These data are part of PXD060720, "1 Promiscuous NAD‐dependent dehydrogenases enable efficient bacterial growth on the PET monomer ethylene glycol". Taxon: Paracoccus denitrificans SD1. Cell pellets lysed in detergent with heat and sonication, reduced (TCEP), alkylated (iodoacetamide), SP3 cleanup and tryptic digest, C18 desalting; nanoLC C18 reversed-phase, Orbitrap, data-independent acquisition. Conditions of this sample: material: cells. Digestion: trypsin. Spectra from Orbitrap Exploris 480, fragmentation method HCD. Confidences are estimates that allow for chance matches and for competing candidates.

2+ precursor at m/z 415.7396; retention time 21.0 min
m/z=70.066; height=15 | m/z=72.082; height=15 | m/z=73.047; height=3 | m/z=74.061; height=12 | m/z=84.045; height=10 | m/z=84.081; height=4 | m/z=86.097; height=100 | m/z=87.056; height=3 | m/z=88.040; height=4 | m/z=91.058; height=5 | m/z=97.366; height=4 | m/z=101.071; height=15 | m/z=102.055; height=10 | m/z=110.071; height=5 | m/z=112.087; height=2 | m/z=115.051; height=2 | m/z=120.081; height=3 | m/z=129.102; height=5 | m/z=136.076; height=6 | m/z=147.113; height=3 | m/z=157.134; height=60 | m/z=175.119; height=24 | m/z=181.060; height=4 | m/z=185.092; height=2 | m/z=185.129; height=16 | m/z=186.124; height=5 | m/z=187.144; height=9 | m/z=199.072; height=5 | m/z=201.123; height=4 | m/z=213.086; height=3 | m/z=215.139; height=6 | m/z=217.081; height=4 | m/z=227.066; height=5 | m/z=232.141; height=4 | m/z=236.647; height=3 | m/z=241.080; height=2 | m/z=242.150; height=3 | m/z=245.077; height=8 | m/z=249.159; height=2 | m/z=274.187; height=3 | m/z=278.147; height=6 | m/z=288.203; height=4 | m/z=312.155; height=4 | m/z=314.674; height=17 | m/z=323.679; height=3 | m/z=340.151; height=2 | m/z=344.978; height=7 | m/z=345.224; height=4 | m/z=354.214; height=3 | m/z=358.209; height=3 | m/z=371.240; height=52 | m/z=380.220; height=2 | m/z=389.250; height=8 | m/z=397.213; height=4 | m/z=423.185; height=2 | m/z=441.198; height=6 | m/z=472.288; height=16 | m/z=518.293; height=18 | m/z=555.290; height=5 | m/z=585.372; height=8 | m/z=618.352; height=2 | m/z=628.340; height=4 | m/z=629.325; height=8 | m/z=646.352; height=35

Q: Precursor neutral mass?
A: Neutral mass = 2 × (m/z − 1.00728) = 829.465 Da.

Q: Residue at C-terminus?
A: Arginine, written R.

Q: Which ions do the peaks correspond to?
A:
175.119 y1
288.203 y2
389.250 y3
518.293 y4
646.352 y5
323.679 y5++
380.220 y6++
185.129 b2
371.240 y3-H2O
628.340 y5-H2O
629.325 y5-NH3
314.674 y5-H2O++
157.134 a2
187.144 TL-CO internal
215.139 TL internal
242.150 LQ internal
74.061 imm T
84.045 imm E-H2O
86.097 imm L/I
101.071 imm Q
102.055 imm E
112.087 imm R-NH3

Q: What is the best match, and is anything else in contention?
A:
1. ALQETLR (confidence 0.99)

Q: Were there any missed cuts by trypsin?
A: No.

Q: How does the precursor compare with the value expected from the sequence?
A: That is an error of -1.3 ppm, since the calculated m/z is 415.7402.